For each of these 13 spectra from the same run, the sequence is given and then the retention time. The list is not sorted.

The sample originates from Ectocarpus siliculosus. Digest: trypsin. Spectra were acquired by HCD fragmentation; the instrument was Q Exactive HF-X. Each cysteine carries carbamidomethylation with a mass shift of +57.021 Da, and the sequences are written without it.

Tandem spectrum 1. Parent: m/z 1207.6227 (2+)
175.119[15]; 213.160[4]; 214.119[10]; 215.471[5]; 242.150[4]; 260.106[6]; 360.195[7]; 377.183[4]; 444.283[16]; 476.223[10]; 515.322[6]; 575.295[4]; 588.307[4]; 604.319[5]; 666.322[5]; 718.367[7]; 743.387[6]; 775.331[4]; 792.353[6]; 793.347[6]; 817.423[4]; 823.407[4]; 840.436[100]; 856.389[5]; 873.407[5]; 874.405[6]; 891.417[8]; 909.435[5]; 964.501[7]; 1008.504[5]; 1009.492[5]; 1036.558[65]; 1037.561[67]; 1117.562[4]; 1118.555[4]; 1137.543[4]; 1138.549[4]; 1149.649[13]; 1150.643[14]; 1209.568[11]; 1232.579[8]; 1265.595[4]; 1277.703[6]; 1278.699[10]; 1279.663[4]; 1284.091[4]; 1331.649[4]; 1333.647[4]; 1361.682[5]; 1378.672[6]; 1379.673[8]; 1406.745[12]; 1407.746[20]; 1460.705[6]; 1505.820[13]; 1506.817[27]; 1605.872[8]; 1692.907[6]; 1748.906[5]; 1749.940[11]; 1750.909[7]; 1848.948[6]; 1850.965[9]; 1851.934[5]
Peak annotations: 175.119 -> y1, 214.119 -> b2, 242.150 -> int(QL), 377.183 -> b3, 476.223 -> y3, 575.295 -> y4, 666.322 -> int(PPAVWD), 743.387 -> y6, 792.353 -> b8-H2O, 793.347 -> b8-NH3, 823.407 -> y7-NH3, 840.436 -> y7, 891.417 -> b9-H2O, 909.435 -> b9, 1008.504 -> b10, 1036.558 -> y9, 1037.561 -> y9 isotope, 1137.543 -> b11, 1138.549 -> b11 isotope, 1149.649 -> y10, 1150.643 -> y10 isotope, 1265.595 -> b12, 1277.703 -> y11, 1378.672 -> b13, 1379.673 -> b13 isotope, 1406.745 -> y12, 1407.746 -> y12 isotope, 1505.820 -> y13, 1750.909 -> b17-H2O
Potential peptides:
1. VNYSTTGSVVEQLPVPPAVWDR	99%
Eluted at 85.6 min

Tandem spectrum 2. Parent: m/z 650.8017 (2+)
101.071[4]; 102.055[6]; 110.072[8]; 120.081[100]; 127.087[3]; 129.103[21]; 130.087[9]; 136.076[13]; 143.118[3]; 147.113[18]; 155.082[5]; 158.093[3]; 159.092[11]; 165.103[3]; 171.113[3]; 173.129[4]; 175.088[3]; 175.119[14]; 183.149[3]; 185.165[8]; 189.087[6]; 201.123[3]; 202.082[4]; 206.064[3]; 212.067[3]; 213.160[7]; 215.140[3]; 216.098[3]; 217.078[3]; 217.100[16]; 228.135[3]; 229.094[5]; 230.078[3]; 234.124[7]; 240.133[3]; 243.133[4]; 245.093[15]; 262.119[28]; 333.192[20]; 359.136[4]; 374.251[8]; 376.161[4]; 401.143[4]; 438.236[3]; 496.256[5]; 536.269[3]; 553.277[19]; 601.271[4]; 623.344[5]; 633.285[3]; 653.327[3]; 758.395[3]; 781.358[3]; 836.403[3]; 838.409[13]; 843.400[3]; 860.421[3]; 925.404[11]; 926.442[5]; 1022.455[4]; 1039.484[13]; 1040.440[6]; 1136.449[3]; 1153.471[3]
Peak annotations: 102.055 -> immonium E, 120.081 -> immonium F, 129.103 -> y1-H2O, 130.087 -> y1-NH3, 136.076 -> immonium Y, 147.113 -> y1, 159.092 -> immonium W, 202.082 -> int(NS), 229.094 -> int(NN), 234.124 -> a2, 245.093 -> b2-NH3, 262.119 -> b2, 333.192 -> y2, 359.136 -> b3-NH3, 376.161 -> b3, 496.256 -> y3, 553.277 -> y4, 838.409 -> y7, 1022.455 -> y9-NH3, 1039.484 -> y9
Potential peptides:
1. FNNSGEVGYWK	99%
Eluted at 47.1 min

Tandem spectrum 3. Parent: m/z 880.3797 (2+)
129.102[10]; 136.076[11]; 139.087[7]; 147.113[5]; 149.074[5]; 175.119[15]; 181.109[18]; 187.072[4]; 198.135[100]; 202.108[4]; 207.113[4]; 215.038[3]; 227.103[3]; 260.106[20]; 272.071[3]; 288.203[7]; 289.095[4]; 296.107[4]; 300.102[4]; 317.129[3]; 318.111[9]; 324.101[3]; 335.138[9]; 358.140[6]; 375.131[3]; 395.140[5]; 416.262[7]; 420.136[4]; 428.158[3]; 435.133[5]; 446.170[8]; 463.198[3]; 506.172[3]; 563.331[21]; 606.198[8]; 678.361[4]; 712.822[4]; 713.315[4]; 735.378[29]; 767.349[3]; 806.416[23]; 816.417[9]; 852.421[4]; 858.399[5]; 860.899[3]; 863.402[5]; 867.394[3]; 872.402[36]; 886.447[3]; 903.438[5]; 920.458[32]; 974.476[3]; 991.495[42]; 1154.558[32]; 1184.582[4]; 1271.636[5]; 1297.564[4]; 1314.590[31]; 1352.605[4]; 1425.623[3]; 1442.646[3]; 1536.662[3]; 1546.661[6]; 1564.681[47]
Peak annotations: 136.076 -> immonium Y, 175.119 -> y1, 187.072 -> b2, 260.106 -> int(MQ), 288.203 -> y2, 289.095 -> int(QC), 296.107 -> int(CY-CO), 300.102 -> b3-H2O, 318.111 -> b3, 324.101 -> int(CY), 375.131 -> int(DMQ), 395.140 -> int(CYA), 416.262 -> y3, 420.136 -> int(MQC), 428.158 -> b4-H2O, 446.170 -> b4, 563.331 -> y4, 606.198 -> b5, 678.361 -> y5, 712.822 -> y12-H2O^2+, 713.315 -> y12-NH3^2+, 735.378 -> y6, 806.416 -> y7, 903.438 -> y8-NH3, 920.458 -> y8, 974.476 -> y9-NH3, 991.495 -> y9, 1154.558 -> y10, 1297.564 -> y11-NH3, 1314.590 -> y11, 1425.623 -> y12-NH3, 1442.646 -> y12
Potential peptides:
1. ADMQCYANAGDFQLR	99%
Eluted at 62.1 min

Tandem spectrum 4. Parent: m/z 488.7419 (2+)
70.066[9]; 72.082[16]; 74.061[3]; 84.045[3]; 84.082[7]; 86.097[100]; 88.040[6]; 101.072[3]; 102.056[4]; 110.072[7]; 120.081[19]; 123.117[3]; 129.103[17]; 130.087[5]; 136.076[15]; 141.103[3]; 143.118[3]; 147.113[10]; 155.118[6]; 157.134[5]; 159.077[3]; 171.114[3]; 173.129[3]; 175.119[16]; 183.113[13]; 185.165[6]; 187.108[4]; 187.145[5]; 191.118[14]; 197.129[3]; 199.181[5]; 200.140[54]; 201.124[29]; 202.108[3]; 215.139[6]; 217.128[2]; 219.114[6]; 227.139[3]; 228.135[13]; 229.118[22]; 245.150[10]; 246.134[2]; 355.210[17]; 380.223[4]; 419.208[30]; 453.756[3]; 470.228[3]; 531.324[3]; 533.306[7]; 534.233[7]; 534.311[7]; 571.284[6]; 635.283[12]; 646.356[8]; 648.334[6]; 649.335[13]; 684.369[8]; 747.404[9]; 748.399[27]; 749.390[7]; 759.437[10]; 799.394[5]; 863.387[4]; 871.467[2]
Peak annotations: 70.066 -> immonium P, 74.061 -> immonium T, 86.097 -> immonium L/I, 88.040 -> immonium D, 175.119 -> y1, 201.124 -> a2, 229.118 -> b2, 355.210 -> y3-CH4SO, 419.208 -> y3, 534.233 -> y4, 571.284 -> y5-CH4SO, 635.283 -> y5, 684.369 -> y6-CH4SO, 799.394 -> y7-CH4SO, 863.387 -> y7
Potential peptides:
1. LDLTDPM(+15.99)R	99%
Eluted at 42.9 min

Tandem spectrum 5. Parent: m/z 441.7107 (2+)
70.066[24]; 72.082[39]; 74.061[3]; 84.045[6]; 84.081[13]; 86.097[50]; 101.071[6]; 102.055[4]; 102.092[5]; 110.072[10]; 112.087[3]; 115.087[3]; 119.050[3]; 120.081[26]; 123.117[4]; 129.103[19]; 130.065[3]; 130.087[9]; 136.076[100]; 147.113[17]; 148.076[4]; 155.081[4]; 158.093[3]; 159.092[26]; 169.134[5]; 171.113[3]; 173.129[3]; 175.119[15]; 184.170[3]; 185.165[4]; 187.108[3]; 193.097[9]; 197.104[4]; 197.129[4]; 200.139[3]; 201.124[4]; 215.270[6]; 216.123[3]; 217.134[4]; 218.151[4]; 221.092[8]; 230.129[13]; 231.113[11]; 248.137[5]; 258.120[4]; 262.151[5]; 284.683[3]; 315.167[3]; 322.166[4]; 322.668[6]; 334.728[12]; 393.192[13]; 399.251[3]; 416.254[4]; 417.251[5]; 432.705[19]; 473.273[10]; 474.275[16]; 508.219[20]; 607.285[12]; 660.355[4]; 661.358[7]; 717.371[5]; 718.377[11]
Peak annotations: 72.082 -> immonium V, 84.045 -> immonium Q-NH3, 101.071 -> a1, 112.087 -> immonium R-NH3, 120.081 -> immonium F, 158.093 -> y1-NH3, 175.119 -> y1, 248.137 -> a2, 262.151 -> y2, 393.192 -> y3, 432.705 -> prec-H2O^2+, 508.219 -> y4, 607.285 -> y5
Potential peptides:
1. QFVDMSR	98%
Eluted at 37.3 min

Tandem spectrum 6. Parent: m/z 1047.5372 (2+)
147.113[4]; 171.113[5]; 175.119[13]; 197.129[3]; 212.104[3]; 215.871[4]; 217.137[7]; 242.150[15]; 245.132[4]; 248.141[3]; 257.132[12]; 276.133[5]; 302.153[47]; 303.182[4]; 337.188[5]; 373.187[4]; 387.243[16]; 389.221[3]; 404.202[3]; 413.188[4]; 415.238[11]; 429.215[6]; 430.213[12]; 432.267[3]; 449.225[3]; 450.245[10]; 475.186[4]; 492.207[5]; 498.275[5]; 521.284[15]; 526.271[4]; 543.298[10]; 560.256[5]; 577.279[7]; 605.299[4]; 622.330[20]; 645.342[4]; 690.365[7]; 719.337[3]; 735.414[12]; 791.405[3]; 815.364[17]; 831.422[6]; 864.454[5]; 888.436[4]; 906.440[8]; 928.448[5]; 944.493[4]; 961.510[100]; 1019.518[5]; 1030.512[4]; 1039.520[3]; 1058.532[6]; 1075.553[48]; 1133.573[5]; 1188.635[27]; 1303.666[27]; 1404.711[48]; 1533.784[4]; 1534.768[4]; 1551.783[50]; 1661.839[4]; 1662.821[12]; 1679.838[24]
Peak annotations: 171.113 -> b2, 175.119 -> y1, 212.104 -> int(NP), 217.137 -> int(MI-CO), 242.150 -> int(IQ), 245.132 -> int(MI), 248.141 -> int(QF-CO), 276.133 -> int(QF), 302.153 -> b3, 387.243 -> a4, 389.221 -> int(IQF), 415.238 -> b4, 430.213 -> int(GMIQ), 450.245 -> y3, 492.207 -> int(QFTD), 521.284 -> y4, 526.271 -> b5-NH3, 543.298 -> b5, 605.299 -> y5-NH3, 622.330 -> y5, 690.365 -> b6, 735.414 -> y6, 791.405 -> b7, 831.422 -> y14-H2O^2+, 864.454 -> y7, 888.436 -> b8-H2O, 906.440 -> b8, 961.510 -> y8, 1019.518 -> b9, 1058.532 -> y9-NH3, 1075.553 -> y9, 1133.573 -> b10, 1188.635 -> y10, 1303.666 -> y11, 1404.711 -> y12, 1551.783 -> y13, 1661.839 -> y14-H2O, 1662.821 -> y14-NH3, 1679.838 -> y14
Potential peptides:
1. LGMIQFTDLNPELTAFQR	99%
Eluted at 94.0 min

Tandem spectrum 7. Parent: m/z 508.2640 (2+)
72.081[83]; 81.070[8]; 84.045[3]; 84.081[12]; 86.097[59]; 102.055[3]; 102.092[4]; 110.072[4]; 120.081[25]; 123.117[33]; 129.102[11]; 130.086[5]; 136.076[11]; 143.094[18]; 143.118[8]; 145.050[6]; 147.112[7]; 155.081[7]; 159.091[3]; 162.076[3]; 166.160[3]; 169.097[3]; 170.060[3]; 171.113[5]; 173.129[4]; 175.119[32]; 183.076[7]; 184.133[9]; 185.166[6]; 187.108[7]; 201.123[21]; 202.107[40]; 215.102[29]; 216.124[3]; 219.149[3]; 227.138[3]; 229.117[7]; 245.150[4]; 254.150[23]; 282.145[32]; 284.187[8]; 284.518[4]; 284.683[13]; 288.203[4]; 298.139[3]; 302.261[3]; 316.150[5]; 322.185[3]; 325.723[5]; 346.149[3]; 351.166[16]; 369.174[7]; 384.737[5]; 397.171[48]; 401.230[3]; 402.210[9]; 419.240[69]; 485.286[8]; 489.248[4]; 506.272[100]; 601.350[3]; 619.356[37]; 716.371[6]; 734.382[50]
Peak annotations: 72.081 -> immonium V, 84.045 -> a1, 86.097 -> immonium L/I, 120.081 -> immonium F, 143.118 -> int(AV-CO), 155.081 -> a2, 171.113 -> int(AV), 173.129 -> int(LS-CO), 175.119 -> y1, 183.076 -> b2, 187.108 -> int(VD-CO), 201.123 -> int(LS), 215.102 -> int(VD), 229.117 -> int(DL), 254.150 -> a3, 282.145 -> b3, 298.139 -> int(DLS-H2O), 316.150 -> int(DLS), 322.185 -> y2, 369.174 -> a4, 397.171 -> b4, 401.230 -> y3-H2O, 402.210 -> y3-NH3, 419.240 -> y3, 489.248 -> y4-NH3, 506.272 -> y4, 601.350 -> y5-H2O, 619.356 -> y5, 716.371 -> y6-H2O, 734.382 -> y6
Potential peptides:
1. (-17.03)-QAVDLSPFR	99%
Eluted at 80.0 min

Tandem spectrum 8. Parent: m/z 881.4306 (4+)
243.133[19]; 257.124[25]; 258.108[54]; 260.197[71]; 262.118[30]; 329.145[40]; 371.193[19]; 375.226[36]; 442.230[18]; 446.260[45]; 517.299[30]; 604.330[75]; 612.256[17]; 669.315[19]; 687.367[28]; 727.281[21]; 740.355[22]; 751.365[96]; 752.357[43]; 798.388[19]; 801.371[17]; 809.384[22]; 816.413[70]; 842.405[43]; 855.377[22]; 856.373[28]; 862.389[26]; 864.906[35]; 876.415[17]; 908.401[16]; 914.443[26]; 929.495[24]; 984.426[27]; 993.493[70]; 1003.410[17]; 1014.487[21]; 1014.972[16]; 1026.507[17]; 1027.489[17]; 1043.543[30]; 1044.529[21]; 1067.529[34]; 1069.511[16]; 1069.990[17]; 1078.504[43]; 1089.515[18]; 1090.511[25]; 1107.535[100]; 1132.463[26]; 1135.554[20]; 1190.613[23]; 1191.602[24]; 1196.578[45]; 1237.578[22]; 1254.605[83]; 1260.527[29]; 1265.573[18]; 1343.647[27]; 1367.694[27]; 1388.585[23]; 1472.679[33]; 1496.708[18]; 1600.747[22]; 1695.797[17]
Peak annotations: 243.133 -> int(EL), 257.124 -> int(QQ), 258.108 -> int(QE), 260.197 -> y2, 262.118 -> int(FN), 329.145 -> int(QEA), 371.193 -> int(QEL), 375.226 -> y3, 442.230 -> int(AQEL), 446.260 -> y4, 517.299 -> y5, 604.330 -> y6, 687.367 -> y7-CH4SO, 740.355 -> y13-NH3^2+, 751.365 -> y7, 816.413 -> y8-CH4SO, 862.389 -> y8-H2O, 864.906 -> b15^2+, 914.443 -> b16^2+, 929.495 -> y9-CH4SO, 993.493 -> y9, 1043.543 -> y10-CH4SO, 1067.529 -> b10, 1069.511 -> b19-H2O^2+, 1069.990 -> b19-NH3^2+, 1078.504 -> b19^2+, 1089.515 -> y10-H2O, 1107.535 -> y10, 1196.578 -> b11, 1237.578 -> y11-NH3, 1254.605 -> y11, 1343.647 -> b12, 1367.694 -> y12, 1472.679 -> b13, 1600.747 -> b14
Potential peptides:
1. IVKPEGQEADEFEQQVAQELFNLEM(+15.99)SAADIK	99%
Eluted at 104.5 min

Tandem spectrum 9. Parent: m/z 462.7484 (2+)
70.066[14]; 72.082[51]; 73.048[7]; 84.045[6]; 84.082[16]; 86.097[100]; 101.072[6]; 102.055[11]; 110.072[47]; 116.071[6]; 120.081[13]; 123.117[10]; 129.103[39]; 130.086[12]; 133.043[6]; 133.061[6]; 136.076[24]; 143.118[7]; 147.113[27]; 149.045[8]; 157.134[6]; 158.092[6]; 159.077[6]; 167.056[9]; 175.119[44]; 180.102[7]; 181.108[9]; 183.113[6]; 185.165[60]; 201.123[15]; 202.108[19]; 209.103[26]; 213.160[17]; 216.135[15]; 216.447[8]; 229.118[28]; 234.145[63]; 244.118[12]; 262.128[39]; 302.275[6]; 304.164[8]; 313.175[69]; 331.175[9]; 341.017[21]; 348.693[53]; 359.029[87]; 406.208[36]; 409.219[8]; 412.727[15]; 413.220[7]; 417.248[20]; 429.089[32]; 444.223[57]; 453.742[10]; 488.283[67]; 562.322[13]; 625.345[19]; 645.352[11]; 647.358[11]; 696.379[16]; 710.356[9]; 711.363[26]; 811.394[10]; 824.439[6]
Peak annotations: 84.045 -> immonium E-H2O, 86.097 -> immonium L/I, 102.055 -> immonium E, 110.072 -> immonium H, 158.092 -> y1-NH3, 175.119 -> y1, 201.123 -> a2, 229.118 -> b2, 304.164 -> y2, 313.175 -> y5^2+, 348.693 -> y6^2+, 406.208 -> y7^2+, 417.248 -> y3, 453.742 -> prec-H2O^2+, 488.283 -> y4, 625.345 -> y5, 696.379 -> y6
Potential peptides:
1. LDAHALER	99%
Eluted at 29.0 min

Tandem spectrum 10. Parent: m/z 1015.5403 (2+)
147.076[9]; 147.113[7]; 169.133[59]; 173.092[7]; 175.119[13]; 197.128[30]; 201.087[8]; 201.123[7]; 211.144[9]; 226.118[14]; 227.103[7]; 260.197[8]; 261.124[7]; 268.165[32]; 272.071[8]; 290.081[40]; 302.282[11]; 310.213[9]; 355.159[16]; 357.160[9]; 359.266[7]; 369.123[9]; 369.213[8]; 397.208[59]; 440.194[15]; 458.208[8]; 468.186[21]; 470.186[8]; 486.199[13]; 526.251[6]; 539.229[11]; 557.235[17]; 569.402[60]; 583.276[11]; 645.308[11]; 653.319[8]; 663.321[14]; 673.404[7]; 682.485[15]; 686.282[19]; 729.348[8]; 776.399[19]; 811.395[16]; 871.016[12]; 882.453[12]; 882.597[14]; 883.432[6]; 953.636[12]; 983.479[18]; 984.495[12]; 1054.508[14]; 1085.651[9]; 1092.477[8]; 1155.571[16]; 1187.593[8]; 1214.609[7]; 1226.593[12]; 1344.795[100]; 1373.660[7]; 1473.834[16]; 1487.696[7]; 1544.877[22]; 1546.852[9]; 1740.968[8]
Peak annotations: 147.113 -> y1, 169.133 -> int(PV-CO), 173.092 -> int(AE-CO), 197.128 -> int(PV), 201.087 -> int(AE), 201.123 -> int(SL), 211.144 -> int(LP), 227.103 -> int(EP), 260.197 -> y2, 261.124 -> int(PY), 268.165 -> int(PVA), 272.071 -> b2-H2O, 290.081 -> b2, 310.213 -> int(PIV), 357.160 -> int(CPV), 359.266 -> y3, 369.123 -> b3-H2O, 397.208 -> int(PVAE), 458.208 -> a4, 468.186 -> b4-H2O, 486.199 -> b4, 539.229 -> b5-H2O, 557.235 -> b5, 569.402 -> y5, 663.321 -> int(PYMASL), 682.485 -> y6, 686.282 -> b6, 882.597 -> y8, 953.636 -> y9, 1344.795 -> y12, 1473.834 -> y13, 1544.877 -> y14
Potential peptides:
1. ECPVAEPYMASLLPIVLK	99%
Eluted at 101.0 min

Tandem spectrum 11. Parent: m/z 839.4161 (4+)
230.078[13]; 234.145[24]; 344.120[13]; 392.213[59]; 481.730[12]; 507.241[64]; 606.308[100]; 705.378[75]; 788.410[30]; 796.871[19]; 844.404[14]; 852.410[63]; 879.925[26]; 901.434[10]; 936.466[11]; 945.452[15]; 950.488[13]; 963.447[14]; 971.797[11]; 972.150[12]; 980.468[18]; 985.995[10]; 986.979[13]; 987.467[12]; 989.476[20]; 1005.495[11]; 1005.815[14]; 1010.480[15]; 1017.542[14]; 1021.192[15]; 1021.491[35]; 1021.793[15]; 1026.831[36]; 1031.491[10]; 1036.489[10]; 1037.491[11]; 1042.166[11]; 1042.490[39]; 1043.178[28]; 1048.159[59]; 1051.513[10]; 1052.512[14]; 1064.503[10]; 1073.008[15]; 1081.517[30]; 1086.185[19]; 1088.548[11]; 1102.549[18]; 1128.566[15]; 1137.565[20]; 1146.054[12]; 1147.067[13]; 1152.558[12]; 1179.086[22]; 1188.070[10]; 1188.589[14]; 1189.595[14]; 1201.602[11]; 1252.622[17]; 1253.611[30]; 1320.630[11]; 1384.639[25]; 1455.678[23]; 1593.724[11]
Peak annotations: 230.078 -> int(ND), 234.145 -> y2, 344.120 -> int(NDN), 392.213 -> y4, 481.730 -> y9-H2O^2+, 507.241 -> y5, 606.308 -> y6, 705.378 -> y7, 788.410 -> y8-CH4SO, 796.871 -> y15^2+, 852.410 -> y8, 950.488 -> b17^2+, 963.447 -> y9-NH3, 971.797 -> y27^3+, 980.468 -> y9, 985.995 -> b18^2+, 1048.159 -> y29^3+, 1051.513 -> b19^2+, 1064.503 -> y10-NH3, 1081.517 -> y10, 1088.548 -> y11-CH4SO, 1128.566 -> b21-H2O^2+, 1137.565 -> b21^2+, 1152.558 -> y11, 1179.086 -> b22-H2O^2+, 1188.070 -> b22^2+, 1189.595 -> y12-CH4SO, 1201.602 -> b11, 1253.611 -> y12, 1384.639 -> y13, 1455.678 -> y14
Potential peptides:
1. VINDNFGIKEALM(+15.99)TTVHAMTATQM(+15.99)VVDGTSK	99%
Eluted at 84.4 min

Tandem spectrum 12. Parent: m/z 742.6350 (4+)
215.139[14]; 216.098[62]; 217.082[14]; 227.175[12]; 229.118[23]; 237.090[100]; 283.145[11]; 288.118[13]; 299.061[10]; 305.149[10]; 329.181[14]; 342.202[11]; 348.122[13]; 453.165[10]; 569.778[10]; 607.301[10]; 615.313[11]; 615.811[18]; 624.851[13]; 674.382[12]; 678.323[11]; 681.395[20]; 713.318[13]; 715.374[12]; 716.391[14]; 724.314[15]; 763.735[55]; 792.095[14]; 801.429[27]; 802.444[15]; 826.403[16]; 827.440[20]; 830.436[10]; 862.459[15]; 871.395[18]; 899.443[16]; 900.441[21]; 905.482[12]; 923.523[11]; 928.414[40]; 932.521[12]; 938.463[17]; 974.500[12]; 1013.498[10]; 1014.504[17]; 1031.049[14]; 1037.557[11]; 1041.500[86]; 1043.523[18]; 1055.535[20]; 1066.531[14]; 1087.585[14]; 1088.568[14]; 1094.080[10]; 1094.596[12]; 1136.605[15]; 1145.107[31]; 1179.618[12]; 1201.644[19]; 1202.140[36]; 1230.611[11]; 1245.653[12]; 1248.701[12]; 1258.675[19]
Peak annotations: 216.098 -> b2, 217.082 -> int(SE), 227.175 -> int(LI), 229.118 -> int(ID), 237.090 -> y2, 288.118 -> int(SEA), 329.181 -> b3, 342.202 -> int(LID), 348.122 -> y3-H2O, 453.165 -> y4, 569.778 -> b10^2+, 763.735 -> b20^3+, 801.429 -> b21^3+, 871.395 -> b7, 928.414 -> b8, 974.500 -> b17^2+, 1031.049 -> b18^2+, 1041.500 -> b9, 1087.585 -> b19^2+, 1145.107 -> b20^2+, 1201.644 -> b21^2+, 1202.140 -> b21^2+ isotope
Potential peptides:
1. SQLEEHFGIPLADRKPELIDILSEAM(+15.99)	99%
Eluted at 85.2 min

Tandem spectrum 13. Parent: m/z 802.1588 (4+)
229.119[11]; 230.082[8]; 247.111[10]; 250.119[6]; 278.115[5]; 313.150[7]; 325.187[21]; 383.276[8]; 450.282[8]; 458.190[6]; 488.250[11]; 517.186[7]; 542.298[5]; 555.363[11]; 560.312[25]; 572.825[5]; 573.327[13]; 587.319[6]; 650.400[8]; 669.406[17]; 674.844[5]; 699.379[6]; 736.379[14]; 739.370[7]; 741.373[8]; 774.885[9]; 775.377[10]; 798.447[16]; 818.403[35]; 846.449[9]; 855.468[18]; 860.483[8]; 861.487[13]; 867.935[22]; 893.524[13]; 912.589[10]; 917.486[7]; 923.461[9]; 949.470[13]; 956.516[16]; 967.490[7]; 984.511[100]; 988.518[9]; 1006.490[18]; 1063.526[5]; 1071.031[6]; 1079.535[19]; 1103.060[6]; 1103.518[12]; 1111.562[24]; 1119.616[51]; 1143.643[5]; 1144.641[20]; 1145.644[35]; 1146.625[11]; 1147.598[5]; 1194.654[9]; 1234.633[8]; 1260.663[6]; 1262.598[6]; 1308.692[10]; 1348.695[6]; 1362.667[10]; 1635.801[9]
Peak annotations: 250.119 -> int(NY-CO), 278.115 -> int(NY), 325.187 -> int(PLN), 383.276 -> b3, 450.282 -> y3, 488.250 -> int(PLNY), 555.363 -> b5, 560.312 -> y10^2+, 587.319 -> int(PLNYV), 650.400 -> y5, 669.406 -> b6, 674.844 -> y12^2+, 736.379 -> b13^2+, 739.370 -> y13^2+, 741.373 -> y20^3+, 774.885 -> y14^2+, 798.447 -> b7, 818.403 -> y15^2+, 855.468 -> b8, 867.935 -> y16^2+, 893.524 -> y8, 949.470 -> y17^2+, 956.516 -> a9, 967.490 -> b9-NH3, 984.511 -> b9, 1006.490 -> y18^2+, 1111.562 -> y20^2+, 1119.616 -> y10, 1194.654 -> b11, 1234.633 -> y11, 1308.692 -> b12, 1348.695 -> y12, 1635.801 -> y15
Potential peptides:
1. RILTANEGEPLNYVSAENDPEGSVSIFKR	99%
Eluted at 66.2 min